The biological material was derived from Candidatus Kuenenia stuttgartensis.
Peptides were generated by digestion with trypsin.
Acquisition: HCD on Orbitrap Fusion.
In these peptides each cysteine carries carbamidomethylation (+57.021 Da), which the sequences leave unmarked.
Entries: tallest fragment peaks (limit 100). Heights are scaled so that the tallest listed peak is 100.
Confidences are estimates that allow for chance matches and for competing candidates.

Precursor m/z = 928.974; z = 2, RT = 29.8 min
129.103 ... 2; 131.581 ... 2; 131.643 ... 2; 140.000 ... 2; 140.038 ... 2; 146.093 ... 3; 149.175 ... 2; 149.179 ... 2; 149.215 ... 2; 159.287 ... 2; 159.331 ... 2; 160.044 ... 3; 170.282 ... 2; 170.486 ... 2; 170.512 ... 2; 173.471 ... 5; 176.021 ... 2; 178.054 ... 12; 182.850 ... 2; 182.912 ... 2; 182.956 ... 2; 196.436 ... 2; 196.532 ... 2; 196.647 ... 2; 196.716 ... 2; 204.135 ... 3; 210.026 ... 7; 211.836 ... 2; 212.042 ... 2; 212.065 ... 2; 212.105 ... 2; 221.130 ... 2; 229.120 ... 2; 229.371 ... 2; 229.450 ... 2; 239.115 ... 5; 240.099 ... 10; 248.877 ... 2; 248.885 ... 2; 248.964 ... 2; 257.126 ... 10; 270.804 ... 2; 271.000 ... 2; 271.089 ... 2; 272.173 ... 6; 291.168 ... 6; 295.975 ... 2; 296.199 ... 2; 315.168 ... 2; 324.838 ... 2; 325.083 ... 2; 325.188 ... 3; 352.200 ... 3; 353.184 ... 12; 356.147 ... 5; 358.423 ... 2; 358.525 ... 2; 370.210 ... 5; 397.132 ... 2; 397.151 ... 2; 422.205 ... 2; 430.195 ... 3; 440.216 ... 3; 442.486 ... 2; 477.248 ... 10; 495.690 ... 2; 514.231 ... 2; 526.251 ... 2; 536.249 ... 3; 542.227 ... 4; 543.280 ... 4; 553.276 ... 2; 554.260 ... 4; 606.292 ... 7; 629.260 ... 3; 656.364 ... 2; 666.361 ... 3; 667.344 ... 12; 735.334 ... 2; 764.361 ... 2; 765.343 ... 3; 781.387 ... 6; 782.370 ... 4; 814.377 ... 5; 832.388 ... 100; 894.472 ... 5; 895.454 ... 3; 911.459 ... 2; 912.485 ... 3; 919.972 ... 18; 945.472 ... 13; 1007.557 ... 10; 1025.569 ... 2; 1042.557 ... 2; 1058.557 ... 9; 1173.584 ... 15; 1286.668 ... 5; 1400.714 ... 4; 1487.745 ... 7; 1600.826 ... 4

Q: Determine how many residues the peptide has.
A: Length: 16 residues.

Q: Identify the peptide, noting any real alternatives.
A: QQLSNLDLIPEEWSGK
ID confidence: high, 99%

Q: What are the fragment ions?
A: 204.135: y2+, 291.168: y3+, 477.248: y4+, 606.292: y5+, 735.334: y6+, 832.388: y7+, 945.472: y8+, 1058.557: y9+, 1173.584: y10+, 1286.668: y11+, 1400.714: y12+, 1487.745: y13+, 1600.826: y14+, 257.126: b2+, 370.210: b3+, 912.485: b8+, 1025.569: b9+, 129.103: y1-H2O+, 814.377: y7-H2O+, 239.115: b2-H2O+, 240.099: b2-NH3+, 352.200: b3-H2O+, 353.184: b3-NH3+, 440.216: b4-NH3+, 553.276: b5-H2O+, 554.260: b5-NH3+, 666.361: b6-H2O+, 667.344: b6-NH3+, 781.387: b7-H2O+, 782.370: b7-NH3+, 894.472: b8-H2O+, 895.454: b8-NH3+, 1007.557: b9-H2O+, 919.972: parent-H2O++, 229.120: int(LD), 315.168: int(LSN), 356.147: int(PEE), 430.195: int(SNLD), 542.227: int(PEEW), 629.260: int(PEEWS)

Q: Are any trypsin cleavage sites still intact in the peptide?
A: Missed sites: 0.

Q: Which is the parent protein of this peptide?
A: Translation initiation factor IF-2 (infB, Q1Q1G5, Kuenenia stuttgartiensis), residues 363 to 378.

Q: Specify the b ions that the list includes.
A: b2, b3, b8 and b9.

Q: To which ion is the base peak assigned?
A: Ion y7+ is the peak at m/z 832.388: the last 7 residues (PEEWSGK), charge 1+.